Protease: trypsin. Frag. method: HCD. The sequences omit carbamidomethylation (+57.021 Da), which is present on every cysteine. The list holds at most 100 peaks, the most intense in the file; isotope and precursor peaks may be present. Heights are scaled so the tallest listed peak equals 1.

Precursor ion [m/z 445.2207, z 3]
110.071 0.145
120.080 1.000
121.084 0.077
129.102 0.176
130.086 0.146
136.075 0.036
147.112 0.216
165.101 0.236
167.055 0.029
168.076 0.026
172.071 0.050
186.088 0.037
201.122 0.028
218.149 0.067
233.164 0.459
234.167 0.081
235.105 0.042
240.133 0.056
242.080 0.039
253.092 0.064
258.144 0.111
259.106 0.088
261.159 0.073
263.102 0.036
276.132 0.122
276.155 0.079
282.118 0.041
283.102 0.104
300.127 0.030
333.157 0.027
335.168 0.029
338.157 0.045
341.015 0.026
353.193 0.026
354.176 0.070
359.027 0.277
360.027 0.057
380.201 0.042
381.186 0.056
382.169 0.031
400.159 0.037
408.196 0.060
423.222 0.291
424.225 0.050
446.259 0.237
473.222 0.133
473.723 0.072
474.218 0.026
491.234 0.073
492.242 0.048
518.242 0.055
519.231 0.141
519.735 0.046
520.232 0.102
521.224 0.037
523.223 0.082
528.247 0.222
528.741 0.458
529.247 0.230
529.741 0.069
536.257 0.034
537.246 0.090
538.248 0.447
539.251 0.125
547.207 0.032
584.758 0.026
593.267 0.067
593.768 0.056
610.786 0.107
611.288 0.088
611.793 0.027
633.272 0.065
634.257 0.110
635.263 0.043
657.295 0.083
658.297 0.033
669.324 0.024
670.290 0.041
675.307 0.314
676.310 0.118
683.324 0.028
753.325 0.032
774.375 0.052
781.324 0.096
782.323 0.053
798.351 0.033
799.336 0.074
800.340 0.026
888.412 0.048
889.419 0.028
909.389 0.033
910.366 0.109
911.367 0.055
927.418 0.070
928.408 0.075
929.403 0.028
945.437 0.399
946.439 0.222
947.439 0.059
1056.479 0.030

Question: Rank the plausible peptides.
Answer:
1. IFQGNVHN[Deamidated]FEK (near certain, 99%)

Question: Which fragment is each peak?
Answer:
110.071 imm. H
120.080 imm. F
121.084 imm. F+i
129.102 y1-H2O
130.086 y1-NH3
147.112 y1
172.071 int. GN
186.088 int. QG
233.164 a2
234.167 a2+i
235.105 int. N[Deamidated]F-CO
253.092 int. HN[Deamidated]
258.144 y2-H2O
261.159 b2
263.102 int. N[Deamidated]F
276.132 int. FQ
276.155 y2
300.127 int. QGN
333.157 int. FQG
338.157 y5^2
400.159 int. HN[Deamidated]F
408.196 int. GNVH
423.222 y3
424.225 y3+i
473.222 y8^2
473.723 y8^2+i
521.224 y4-NH3
528.247 y9-H2O^2
528.741 y9-NH3^2
529.247 y9-NH3^2+i
538.248 y4
539.251 y4+i
610.786 y10^2
611.288 y10^2+i
611.793 y10^2+2i
657.295 y5-H2O
658.297 y5-H2O+i
675.307 y5
676.310 y5+i
774.375 y6
888.412 y7
889.419 y7+i
928.408 y8-NH3
929.403 y8-NH3+i
945.437 y8
946.439 y8+i
947.439 y8+2i
1056.479 y9-NH3